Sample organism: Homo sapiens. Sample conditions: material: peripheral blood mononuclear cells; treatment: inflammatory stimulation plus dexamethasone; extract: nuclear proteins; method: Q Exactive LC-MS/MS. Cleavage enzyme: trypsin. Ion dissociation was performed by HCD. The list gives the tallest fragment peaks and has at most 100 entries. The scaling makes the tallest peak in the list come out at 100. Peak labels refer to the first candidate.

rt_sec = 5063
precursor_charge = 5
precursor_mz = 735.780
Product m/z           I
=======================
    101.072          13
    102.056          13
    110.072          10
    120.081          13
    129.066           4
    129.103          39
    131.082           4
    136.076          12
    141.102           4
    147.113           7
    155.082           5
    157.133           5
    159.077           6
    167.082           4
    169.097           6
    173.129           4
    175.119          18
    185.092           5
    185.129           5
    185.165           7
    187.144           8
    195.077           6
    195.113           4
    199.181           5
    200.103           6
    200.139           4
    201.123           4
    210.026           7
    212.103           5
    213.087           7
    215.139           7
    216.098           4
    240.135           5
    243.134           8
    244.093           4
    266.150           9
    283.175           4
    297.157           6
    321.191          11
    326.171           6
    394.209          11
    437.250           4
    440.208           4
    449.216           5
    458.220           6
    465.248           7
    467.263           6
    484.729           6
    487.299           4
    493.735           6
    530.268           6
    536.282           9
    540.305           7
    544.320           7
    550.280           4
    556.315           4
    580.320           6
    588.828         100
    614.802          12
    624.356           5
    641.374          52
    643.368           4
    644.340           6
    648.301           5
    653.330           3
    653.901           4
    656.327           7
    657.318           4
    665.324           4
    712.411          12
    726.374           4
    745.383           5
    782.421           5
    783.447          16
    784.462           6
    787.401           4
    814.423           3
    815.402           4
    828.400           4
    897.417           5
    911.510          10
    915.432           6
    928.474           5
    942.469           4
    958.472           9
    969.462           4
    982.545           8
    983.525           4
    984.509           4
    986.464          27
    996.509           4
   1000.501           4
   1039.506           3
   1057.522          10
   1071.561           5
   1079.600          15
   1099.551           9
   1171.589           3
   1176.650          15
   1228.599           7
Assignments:
y1 +R: 175.119
y4 +PSK: 487.299
y5 +G: 544.320
y6 +P: 641.374
y6++: 321.191
y7 +A: 712.411
y8 +A: 783.447
y9 +Q: 911.510
y10 +A: 982.545
y11 +P: 1079.600
y11++: 540.305
y12 +P: 1176.650
y12++: 588.828
b2 +AS: 159.077
b5 +QSR: 530.268
b8 +PNS: 828.400
b9 +S: 915.432
b9++: 458.220
b10 +A: 986.464
b10++: 493.735
b11 +L: 1099.551
b11++: 550.280
b12 +E: 1228.599
b12++: 614.802
b13++ +T: 665.324
y6-NH3: 624.356
y12-NH3++: 580.320
y13-H2O++: 644.340
b9-H2O: 897.417
b9-H2O++: 449.216
b10-H2O++: 484.729
b13-H2O++: 656.327
a2: 131.082
a10: 958.472
a11: 1071.561
PA-CO internal: 141.102
PG internal: 155.082
AL-CO internal: 157.133
PS-H2O internal: 167.082
PA internal: 169.097
SL-CO internal: 173.129
PS internal: 185.092
AL internal: 185.129
TL-CO internal: 187.144
PP internal: 195.113
AQ internal: 200.103
SL internal: 201.123
PN internal: 212.103
TL internal: 215.139
SQ internal: 216.098
AAP internal: 240.135
LE internal: 243.134
GGE internal: 244.093
PPA internal: 266.150
PAQ internal: 297.157
PPAQ internal: 394.209
PPAQA internal: 465.248
PGPSK internal: 467.263
PPAQAA internal: 536.282
imm Q: 101.072
imm E: 102.056
Proposed peptides:
1) ASQSRPNSSALETLGGEKLAN(deam)GSLEPPAQAAPGPSKR, probability 0.98
Theoretical neutral mass: 3673.8660 Da
Explained intensity: 71%